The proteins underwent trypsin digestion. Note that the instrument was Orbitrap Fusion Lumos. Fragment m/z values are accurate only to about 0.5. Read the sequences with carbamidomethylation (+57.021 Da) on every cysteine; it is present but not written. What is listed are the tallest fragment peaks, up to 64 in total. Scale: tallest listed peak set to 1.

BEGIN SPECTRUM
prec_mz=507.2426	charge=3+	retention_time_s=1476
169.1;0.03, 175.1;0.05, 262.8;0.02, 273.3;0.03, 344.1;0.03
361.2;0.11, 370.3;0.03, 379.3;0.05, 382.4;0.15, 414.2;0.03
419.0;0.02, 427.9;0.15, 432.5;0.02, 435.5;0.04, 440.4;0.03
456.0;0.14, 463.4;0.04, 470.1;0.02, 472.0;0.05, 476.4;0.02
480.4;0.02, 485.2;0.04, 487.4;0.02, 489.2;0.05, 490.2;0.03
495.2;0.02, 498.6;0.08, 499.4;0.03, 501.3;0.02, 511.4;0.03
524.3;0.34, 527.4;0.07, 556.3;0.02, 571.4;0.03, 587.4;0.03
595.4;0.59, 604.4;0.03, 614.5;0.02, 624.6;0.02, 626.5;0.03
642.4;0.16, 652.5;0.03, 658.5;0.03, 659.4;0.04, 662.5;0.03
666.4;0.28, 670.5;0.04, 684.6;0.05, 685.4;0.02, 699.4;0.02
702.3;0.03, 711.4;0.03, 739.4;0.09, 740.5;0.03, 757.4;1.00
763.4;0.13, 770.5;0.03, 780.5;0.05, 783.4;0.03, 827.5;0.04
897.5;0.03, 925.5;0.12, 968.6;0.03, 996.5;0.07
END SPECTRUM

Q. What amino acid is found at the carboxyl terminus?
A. It is arginine (R).

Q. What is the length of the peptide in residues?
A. Its length is 14 residues.

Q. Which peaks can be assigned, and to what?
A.
- 175.1: y1
- 344.1: y3-NH3
- 361.2: y3
- 379.3: b7++
- 382.4: y7++
- 427.9: b8++
- 524.3: y4
- 527.4: b5
- 595.4: y5
- 642.4: b6
- 666.4: y6
- 739.4: b7-H2O
- 740.5: b7-H2O 13C
- 757.4: b7
- 763.4: y7
- 925.5: b9
- 996.5: b10

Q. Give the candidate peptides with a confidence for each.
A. AREVADDPAAYADR - firm, 99%

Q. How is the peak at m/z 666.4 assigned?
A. The identity of the m/z 666.4 peak is y6: the last 6 residues (AAYADR), charge 1+.

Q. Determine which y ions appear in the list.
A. y1, y3, y4, y5, y6 and y7.

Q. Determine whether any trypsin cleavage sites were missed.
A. n = 1; after R2.

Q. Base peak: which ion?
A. m/z 757.4 is b7: the first 7 residues (AREVADD), charge 1+.